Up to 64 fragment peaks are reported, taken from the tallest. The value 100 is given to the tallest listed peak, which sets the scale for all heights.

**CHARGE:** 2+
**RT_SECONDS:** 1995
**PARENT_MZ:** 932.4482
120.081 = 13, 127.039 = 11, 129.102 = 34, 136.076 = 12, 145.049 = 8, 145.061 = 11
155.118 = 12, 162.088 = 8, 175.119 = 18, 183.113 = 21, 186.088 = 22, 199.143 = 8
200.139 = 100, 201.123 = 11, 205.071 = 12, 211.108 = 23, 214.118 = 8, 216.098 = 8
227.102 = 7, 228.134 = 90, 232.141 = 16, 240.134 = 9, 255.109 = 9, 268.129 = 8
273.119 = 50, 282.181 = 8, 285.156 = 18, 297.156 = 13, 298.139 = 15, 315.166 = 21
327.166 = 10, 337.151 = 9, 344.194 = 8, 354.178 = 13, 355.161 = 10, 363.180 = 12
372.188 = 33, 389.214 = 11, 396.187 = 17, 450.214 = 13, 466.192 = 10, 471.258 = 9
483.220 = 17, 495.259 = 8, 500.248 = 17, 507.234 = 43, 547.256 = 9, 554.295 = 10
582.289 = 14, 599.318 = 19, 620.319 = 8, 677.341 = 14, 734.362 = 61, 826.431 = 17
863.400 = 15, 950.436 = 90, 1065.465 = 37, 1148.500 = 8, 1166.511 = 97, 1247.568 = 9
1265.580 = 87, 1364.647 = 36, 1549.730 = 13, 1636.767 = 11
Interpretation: NLSGQVVTDSEGGIGSMGR (99%)
Modified residues: none | Molecular formula: C74H126N24O30S | Calculated mass: 1862.8792 Da | Error: +1.4 ppm | Matched intensity: 81% | Cleavages seen: 17 of 18 | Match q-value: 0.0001 | Source protein: geranylgeranyl diphosphate synthase (CC77DRAFT_1075893, A0A177DDR1) | Position in protein: 178-196 | Neutral mass: 1862.882 Da | Termini: one end was not made by the enzyme | Stretches of unproven order: N1-L2
Marked peaks: 145.06 = SG internal; 175.12 = y1; 183.11 = LS-H2O internal; 186.09 = GQ internal; 199.14 = VV internal; 200.14 = a2; 201.12 = LS internal; 211.11 = b2-NH3; 228.13 = b2; 232.14 = y2; 255.11 = SGQ-H2O internal; 273.12 = SGQ internal; 285.16 = GQV internal; 297.16 = b3-H2O; 298.14 = b3-NH3; 315.17 = b3; 344.19 = a4; 354.18 = b4-H2O; 355.16 = b4-NH3; 363.18 = y3; 372.19 = b4; 450.21 = y4; 483.22 = b5-NH3; 500.25 = b5; 507.23 = y5; 582.29 = b6-NH3; 599.32 = b6; 620.32 = y6; 677.34 = y7; 734.36 = y8; 863.40 = y9; 950.44 = y10; 1065.47 = y11; 1148.50 = y12-H2O; 1166.51 = y12; 1247.57 = y13-H2O; 1265.58 = y13; 1364.65 = y14; 1549.73 = y16; 1636.77 = y17

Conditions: Recorded for this sample: organism: Alternaria alternata; material: resting conidia. The proteins had been digested by trypsin. For these measurements the instrument was Q Exactive.